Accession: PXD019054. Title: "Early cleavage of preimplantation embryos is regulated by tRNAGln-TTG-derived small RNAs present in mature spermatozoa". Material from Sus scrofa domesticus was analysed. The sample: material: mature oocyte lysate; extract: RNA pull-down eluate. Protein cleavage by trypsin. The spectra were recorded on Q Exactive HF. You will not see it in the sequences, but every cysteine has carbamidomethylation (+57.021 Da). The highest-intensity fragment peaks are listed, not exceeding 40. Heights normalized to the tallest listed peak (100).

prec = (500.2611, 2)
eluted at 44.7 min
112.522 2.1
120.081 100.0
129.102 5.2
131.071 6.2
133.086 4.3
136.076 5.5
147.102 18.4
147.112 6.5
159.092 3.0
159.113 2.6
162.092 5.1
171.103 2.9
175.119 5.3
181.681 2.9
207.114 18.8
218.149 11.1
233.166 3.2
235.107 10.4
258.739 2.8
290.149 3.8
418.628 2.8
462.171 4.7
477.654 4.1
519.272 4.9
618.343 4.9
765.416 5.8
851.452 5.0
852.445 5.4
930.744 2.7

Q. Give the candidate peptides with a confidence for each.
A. FSFVDSVAK, probability 0.99

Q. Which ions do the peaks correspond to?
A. Imm-F = 120.081 | y1-H2O = 129.102 | y1 = 147.112 | a2 = 207.114 | y2 = 218.149 | b2 = 235.107 | y5 = 519.272 | y6 = 618.343 | y7 = 765.416 | y8 = 852.445

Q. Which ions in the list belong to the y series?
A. y1, y2, y5, y6, y7 and y8.

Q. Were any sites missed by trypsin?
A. The peptide contains none.